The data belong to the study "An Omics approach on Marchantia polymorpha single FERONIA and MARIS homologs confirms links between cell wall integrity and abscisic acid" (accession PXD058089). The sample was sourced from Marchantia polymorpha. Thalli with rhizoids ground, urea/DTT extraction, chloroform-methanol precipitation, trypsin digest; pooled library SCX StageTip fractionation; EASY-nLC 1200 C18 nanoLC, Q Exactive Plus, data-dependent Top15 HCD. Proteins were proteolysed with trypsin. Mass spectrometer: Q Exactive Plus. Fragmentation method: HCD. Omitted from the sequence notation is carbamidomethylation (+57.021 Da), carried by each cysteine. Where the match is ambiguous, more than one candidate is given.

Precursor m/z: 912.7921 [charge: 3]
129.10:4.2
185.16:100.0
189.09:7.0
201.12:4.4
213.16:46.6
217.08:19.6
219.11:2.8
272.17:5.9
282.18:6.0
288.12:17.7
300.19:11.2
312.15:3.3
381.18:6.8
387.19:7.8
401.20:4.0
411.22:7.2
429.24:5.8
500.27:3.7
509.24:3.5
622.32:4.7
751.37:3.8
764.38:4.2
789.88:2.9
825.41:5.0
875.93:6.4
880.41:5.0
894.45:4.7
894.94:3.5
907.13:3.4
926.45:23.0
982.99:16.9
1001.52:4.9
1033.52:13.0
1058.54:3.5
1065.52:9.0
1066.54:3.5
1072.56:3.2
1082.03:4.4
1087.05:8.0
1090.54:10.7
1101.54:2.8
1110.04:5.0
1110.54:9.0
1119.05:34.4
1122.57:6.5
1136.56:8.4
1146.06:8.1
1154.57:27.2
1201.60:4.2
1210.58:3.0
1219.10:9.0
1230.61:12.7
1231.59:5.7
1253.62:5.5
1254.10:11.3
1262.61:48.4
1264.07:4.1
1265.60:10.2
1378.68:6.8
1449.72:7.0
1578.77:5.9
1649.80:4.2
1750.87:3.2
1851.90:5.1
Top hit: VISEAGNTLTTAEALEAGKEELQM(ox)SK (confidence 0.99)
Mods: oxidation on M24; Formula: C114H194N30O45S; Calculated mass: 2735.3535 Da; Matched intensity: 93%; Bonds covered: 21 of 25; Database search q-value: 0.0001; From protein: protein-histidine N-methyltransferase (Mp_7g19620, A0AAF6C1H8); Location: 468-493; Species: Marchantia polymorpha; Observed mass: 2735.354 Da; Order not fixed by the main ion series: V1-I2, G18-K19, M24-K26
Marked peaks: y_3 +M(ox)SK (381.18) | y_4 +Q (509.24) | y_5 +L (622.32) | y_6 +E (751.37) | y_7 +E (880.41) | y_9 +GK (1065.52) | y_10 +A (1136.56) | y_11 +E (1265.60) | y_12 +L (1378.68) | y_13 +A (1449.72) | y_14 +E (1578.77) | y_14 2+ (789.88) | y_15 +A (1649.80) | y_15 2+ (825.41) | y_16 +T (1750.87) | y_16 2+ (875.93) | y_17 +T (1851.90) | y_17 2+ (926.45) | y_18 2+ +L (982.99) | y_19 2+ +T (1033.52) | y_20 2+ +N (1090.54) | y_21 2+ +G (1119.05) | y_22 2+ +A (1154.57) | y_23 2+ +E (1219.10) | y_24 2+ +S (1262.61) | b_2 +VI (213.16) | b_3 +S (300.19) | b_4 +E (429.24) | b_5 +A (500.27) | y_1-H2O (129.10) | y_9-CH4SO (1001.52) | y_10-CH4SO (1072.56) | y_11-CH4SO (1201.60) | y_17-CH4SO 2+ (894.45) | y_20-CH4SO 2+ (1058.54) | y_20-NH3 2+ (1082.03) | y_21-CH4SO 2+ (1087.05) | y_21-H2O 2+ (1110.04) | y_21-NH3 2+ (1110.54) | y_22-CH4SO 2+ (1122.57) | y_22-NH3 2+ (1146.06) | y_23-NH3 2+ (1210.58) | y_24-CH4SO 2+ (1230.61) | y_24-NH3 2+ (1254.10) | b_3-H2O (282.18) | b_4-H2O (411.22) | a_2 (185.16) | internal SE-CO (189.09) | internal IS (201.12) | internal SE (217.08) | internal SEA (288.12) | internal KEE (387.19)